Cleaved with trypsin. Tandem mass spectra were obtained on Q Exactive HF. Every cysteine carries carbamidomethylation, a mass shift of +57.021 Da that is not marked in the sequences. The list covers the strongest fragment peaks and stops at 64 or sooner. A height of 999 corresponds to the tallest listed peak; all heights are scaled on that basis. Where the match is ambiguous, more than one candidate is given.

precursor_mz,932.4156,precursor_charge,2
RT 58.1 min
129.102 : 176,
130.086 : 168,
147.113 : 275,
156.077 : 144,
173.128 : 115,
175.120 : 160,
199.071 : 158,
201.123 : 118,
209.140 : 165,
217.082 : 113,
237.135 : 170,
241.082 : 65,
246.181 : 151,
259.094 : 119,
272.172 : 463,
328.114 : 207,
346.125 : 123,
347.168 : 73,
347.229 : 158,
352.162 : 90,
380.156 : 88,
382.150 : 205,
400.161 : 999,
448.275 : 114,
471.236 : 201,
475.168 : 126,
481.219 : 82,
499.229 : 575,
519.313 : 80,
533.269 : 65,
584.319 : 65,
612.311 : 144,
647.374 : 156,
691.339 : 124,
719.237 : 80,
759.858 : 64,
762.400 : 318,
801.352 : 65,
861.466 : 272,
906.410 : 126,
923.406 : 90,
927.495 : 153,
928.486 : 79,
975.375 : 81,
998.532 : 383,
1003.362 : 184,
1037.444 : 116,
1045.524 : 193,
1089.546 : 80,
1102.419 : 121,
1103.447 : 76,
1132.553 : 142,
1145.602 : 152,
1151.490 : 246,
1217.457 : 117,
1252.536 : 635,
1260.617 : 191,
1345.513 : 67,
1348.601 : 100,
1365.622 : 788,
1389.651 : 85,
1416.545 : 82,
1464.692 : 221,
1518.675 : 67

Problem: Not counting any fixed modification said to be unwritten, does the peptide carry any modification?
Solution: No.

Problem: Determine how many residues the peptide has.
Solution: It has 15 residues.

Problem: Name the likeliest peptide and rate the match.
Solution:
1. FDHVITNMNNNYEPR (prob. 90%)

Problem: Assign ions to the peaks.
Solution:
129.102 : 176 none,
130.086 : 168 none,
147.113 : 275 none,
156.077 : 144 none,
173.128 : 115 none,
175.120 : 160 y(1),
199.071 : 158 none,
201.123 : 118 none,
209.140 : 165 internal HV-CO,
217.082 : 113 none,
237.135 : 170 internal HV,
241.082 : 65 none,
246.181 : 151 none,
259.094 : 119 none,
272.172 : 463 y(2),
328.114 : 207 none,
346.125 : 123 none,
347.168 : 73 none,
347.229 : 158 none,
352.162 : 90 internal DHV,
380.156 : 88 none,
382.150 : 205 b(3)-H2O,
400.161 : 999 b(3),
448.275 : 114 none,
471.236 : 201 a(4),
475.168 : 126 none,
481.219 : 82 b(4)-H2O,
499.229 : 575 b(4),
519.313 : 80 none,
533.269 : 65 none,
584.319 : 65 a(5),
612.311 : 144 b(5),
647.374 : 156 none,
691.339 : 124 none,
719.237 : 80 none,
759.858 : 64 none,
762.400 : 318 none,
801.352 : 65 none,
861.466 : 272 none,
906.410 : 126 y(7),
923.406 : 90 none,
927.495 : 153 none,
928.486 : 79 none,
975.375 : 81 none,
998.532 : 383 none,
1003.362 : 184 none,
1037.444 : 116 y(8),
1045.524 : 193 none,
1089.546 : 80 none,
1102.419 : 121 none,
1103.447 : 76 none,
1132.553 : 142 none,
1145.602 : 152 none,
1151.490 : 246 y(9),
1217.457 : 117 none,
1252.536 : 635 y(10),
1260.617 : 191 none,
1345.513 : 67 none,
1348.601 : 100 y(11)-NH3,
1365.622 : 788 y(11),
1389.651 : 85 none,
1416.545 : 82 none,
1464.692 : 221 y(12),
1518.675 : 67 none

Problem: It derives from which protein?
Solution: Complement C1q subcomponent subunit B (C1QB, P02746), residues 142 to 156.

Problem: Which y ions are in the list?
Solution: y1, y2, y7, y8, y9, y10, y11 and y12.